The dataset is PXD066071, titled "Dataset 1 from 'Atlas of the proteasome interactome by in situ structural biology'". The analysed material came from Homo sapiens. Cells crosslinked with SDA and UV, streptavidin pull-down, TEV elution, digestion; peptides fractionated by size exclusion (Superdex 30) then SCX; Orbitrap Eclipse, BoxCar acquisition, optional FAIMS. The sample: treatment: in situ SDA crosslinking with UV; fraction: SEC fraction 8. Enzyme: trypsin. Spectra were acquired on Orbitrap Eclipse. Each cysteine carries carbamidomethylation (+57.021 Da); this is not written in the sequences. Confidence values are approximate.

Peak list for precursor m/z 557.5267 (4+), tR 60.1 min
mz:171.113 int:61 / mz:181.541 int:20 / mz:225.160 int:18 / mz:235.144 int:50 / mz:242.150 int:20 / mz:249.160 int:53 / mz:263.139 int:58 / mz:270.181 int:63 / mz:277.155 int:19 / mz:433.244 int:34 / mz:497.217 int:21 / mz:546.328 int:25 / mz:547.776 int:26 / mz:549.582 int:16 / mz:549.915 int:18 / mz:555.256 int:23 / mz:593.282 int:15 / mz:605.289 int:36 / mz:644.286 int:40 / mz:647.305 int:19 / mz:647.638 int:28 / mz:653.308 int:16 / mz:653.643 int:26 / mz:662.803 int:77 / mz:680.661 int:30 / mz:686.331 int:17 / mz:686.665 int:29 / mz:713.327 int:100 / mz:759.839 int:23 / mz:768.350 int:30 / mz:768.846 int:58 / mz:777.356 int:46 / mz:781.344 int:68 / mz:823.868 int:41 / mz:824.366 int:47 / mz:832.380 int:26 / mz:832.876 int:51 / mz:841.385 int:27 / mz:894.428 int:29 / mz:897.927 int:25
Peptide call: GLVYIQQTDDSLIHFCW[+3.9949]K, very likely
Precursor mass error: -0.1 ppm
Share of listed intensity explained: 79%
Cleavages seen: 13 of 17
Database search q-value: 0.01
Source protein: Proteasomal ubiquitin receptor ADRM1 (ADRM1, Q16186)
Residues: 45-62
Annotated peaks: 171.113 b2 | 235.144 int VY-CO | 242.150 int IQ | 249.160 int YI-CO | 263.139 int VY | 270.181 b3 | 277.155 int YI | 433.244 b4 | 497.217 y3 | 546.328 b5 | 547.776 y8++ | 605.289 y9++ | 644.286 y4 | 653.308 y15+++ | 653.643 y15+++ iso1 | 662.803 y10++ | 686.331 y16+++ | 686.665 y16+++ iso1 | 713.327 y11++ | 768.350 y12-H2O++ | 768.846 y12-NH3++ | 777.356 y12++ | 781.344 y5 | 832.380 y13-H2O++ | 832.876 y13-NH3++ | 841.385 y13++ | 894.428 y6 | 897.927 y14++